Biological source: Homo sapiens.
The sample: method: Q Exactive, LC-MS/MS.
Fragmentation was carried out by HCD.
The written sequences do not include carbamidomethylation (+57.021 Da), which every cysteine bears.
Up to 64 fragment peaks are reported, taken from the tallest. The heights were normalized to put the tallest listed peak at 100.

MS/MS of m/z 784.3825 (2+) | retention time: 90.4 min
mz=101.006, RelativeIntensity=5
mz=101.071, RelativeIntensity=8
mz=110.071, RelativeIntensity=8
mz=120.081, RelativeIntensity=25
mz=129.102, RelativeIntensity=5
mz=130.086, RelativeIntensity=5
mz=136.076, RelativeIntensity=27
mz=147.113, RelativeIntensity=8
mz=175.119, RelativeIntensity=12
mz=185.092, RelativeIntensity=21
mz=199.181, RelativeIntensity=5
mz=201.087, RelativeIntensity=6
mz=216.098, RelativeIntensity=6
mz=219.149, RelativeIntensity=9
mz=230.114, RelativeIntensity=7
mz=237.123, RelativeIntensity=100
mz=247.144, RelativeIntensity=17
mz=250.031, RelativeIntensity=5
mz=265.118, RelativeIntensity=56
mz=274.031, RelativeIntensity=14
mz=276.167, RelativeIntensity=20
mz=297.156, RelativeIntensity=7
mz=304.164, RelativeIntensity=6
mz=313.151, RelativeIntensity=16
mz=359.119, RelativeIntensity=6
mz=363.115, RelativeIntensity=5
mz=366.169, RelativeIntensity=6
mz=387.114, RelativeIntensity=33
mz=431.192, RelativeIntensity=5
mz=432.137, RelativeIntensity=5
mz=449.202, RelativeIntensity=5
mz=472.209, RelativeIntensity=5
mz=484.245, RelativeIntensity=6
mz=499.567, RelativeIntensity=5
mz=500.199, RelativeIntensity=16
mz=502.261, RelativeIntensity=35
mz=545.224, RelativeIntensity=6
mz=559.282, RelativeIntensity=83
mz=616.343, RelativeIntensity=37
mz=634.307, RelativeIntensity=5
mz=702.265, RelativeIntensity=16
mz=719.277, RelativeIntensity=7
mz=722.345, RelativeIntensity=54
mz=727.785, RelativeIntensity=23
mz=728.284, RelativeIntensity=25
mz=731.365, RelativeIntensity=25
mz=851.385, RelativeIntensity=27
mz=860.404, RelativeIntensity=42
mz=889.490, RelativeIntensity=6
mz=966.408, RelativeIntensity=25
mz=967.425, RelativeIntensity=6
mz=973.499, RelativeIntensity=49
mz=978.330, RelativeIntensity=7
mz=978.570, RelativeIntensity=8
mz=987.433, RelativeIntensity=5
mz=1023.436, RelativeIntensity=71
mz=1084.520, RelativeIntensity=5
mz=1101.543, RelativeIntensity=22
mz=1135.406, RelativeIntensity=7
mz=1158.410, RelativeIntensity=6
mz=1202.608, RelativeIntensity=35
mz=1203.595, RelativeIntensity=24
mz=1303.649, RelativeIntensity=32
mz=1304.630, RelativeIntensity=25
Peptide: TYTTQLEDLRQEA (99%)
Mods: none
Calculated monoisotopic mass: 1566.7526 Da
Backbone bonds with an ion: 7 of 12
Observed mass: 1566.750 Da
Residues whose order the peaks leave open: T1-Y2, L9-A13
Marked peaks:
101.071 imm Q
136.076 imm Y
201.087 y2-H2O
237.123 a2
265.118 b2
366.169 b3
449.202 b4-H2O
616.343 y5
731.365 y6
860.404 y7
973.499 y8
1084.520 y9-NH3
1101.543 y9
1202.608 y10
1203.595 b10-H2O
1303.649 y11